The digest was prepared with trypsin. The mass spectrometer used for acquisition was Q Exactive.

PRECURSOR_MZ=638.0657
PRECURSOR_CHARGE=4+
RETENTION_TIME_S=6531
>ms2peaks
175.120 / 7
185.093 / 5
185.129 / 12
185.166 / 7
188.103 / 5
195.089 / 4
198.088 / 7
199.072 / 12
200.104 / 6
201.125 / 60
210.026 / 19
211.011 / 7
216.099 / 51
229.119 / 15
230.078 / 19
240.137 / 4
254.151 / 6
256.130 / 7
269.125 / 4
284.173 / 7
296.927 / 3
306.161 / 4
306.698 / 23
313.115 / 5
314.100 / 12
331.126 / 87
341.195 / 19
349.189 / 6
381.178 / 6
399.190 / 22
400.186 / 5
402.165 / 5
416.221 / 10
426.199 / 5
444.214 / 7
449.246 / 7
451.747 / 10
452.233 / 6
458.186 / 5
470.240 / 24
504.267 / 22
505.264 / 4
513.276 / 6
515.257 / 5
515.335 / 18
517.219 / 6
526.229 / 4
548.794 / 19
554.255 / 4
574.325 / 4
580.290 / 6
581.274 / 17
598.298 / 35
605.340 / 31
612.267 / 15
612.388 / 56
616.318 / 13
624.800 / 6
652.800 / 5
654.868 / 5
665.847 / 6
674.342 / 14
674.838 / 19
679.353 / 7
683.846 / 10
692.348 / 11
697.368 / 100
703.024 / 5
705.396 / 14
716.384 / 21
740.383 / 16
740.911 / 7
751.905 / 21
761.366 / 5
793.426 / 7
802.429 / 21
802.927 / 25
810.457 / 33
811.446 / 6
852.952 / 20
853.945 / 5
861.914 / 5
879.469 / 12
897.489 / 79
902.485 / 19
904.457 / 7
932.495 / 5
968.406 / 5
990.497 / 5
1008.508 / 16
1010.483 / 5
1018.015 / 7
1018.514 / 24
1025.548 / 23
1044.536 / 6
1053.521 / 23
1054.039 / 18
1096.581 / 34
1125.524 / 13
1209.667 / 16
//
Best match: TNDIAGDGTTTATVLAQSIVQEGHK, carrying a sodium ion in place of a proton (+21.982 Da) at an undetermined site
Estimated confidence: 90%
Other candidates: nothing close
Observed mass: 2548.234 Da
Assignments:
185.129 → internal IA
188.103 → a2
195.089 → internal GH
198.088 → b2-H2O
199.072 → b2-NH3
200.104 → y5+++
201.125 → internal TV
216.099 → b2
229.119 → internal DI
230.078 → internal ND
284.173 → y2
313.115 → b3-H2O
314.100 → b3-NH3
331.126 → b3
341.195 → y3
349.189 → y6++
426.199 → b4-H2O
444.214 → b4
449.246 → y8++
452.233 → y4-H2O
470.240 → y4
504.267 → y9-H2O++
513.276 → y9++
515.257 → b5
548.794 → y10++
554.255 → b6-H2O
580.290 → y5-H2O
581.274 → y5-NH3
598.298 → y5
605.340 → y11++
654.868 → y12++
679.353 → y6-H2O
697.368 → y6
705.396 → y13++
740.383 → y22+++
740.911 → y14++
793.426 → y7-NH3
810.457 → y7
879.469 → y8-H2O
897.489 → y8
968.406 → b10
1008.508 → y9-NH3
1018.015 → y20++
1025.548 → y9
1044.536 → y21-H2O++
1053.521 → y21++
1096.581 → y10
1209.667 → y11